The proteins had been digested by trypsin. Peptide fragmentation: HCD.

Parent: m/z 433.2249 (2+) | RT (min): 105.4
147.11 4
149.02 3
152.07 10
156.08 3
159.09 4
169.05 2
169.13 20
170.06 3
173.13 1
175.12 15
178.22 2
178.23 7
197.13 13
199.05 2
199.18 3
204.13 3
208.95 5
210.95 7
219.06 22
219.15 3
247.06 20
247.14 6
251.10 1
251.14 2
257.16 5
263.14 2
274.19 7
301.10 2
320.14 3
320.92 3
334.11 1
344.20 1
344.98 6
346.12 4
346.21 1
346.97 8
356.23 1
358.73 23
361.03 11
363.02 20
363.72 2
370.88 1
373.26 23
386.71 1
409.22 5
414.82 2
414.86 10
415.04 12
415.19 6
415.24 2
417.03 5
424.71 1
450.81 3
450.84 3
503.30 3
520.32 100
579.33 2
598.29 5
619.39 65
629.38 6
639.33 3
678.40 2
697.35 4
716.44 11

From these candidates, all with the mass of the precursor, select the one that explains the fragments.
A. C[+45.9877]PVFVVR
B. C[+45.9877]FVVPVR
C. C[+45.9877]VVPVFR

Option A, C[+45.9877]PVFVVR.

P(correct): 99%
Explained peaks: 175.12 [y1], 274.19 [y2], 373.26 [y3], 520.32 [y4], 619.39 [y5], 716.44 [y6], 358.73 [y6^2+], 247.06 [b2], 346.12 [b3], 257.16 [y2-NH3], 356.23 [y3-NH3], 503.30 [y4-NH3], 219.06 [a2], 424.71 [precursor-NH3^2+], 169.13 [internal-PV-CO], 197.13 [internal-PV], 219.15 [internal-VF-CO], 247.14 [internal-VF], 344.20 [internal-PVF], 346.21 [internal-VFV]